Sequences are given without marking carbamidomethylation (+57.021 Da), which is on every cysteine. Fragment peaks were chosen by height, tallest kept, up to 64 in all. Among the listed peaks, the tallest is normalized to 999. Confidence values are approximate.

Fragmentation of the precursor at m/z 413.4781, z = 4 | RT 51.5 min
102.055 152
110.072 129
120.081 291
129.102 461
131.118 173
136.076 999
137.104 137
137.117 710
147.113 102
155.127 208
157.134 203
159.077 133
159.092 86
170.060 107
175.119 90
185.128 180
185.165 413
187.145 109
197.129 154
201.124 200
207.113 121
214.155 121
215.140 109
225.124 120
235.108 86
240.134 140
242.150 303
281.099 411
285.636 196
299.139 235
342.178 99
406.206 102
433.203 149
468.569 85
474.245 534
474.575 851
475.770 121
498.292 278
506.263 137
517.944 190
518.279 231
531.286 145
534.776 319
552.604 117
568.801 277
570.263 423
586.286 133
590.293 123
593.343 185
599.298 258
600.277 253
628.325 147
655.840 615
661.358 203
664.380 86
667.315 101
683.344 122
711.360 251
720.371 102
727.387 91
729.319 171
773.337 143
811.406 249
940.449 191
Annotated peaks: {"433.203": "y3+ +REE", "570.263": "y4+ +H", "285.636": "y4++", "683.344": "y5+ +I", "342.178": "y5++", "811.406": "y7+ +GA", "406.206": "y7++", "940.449": "y8+ +E", "534.776": "y9++ +K", "599.298": "y10++ +E", "655.840": "y11++ +I", "517.944": "y13+++ +LQ", "590.293": "y10-H2O++", "711.360": "y12-NH3++", "475.770": "b9-H2O++", "185.165": "a2+", "242.150": "internal-GAI", "102.055": "E immonium", "110.072": "H immonium", "518.279": "y13+++ isotope"}
Matches:
1. VLQIEKEGAIHREE	0.99
Intensity explained: 32% | Cleavages seen: 9 of 13 | Residues the ladder does not order: L2-Q3, G8-A9, R12-E14

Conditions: Organism: Homo sapiens. Fragmentation = HCD.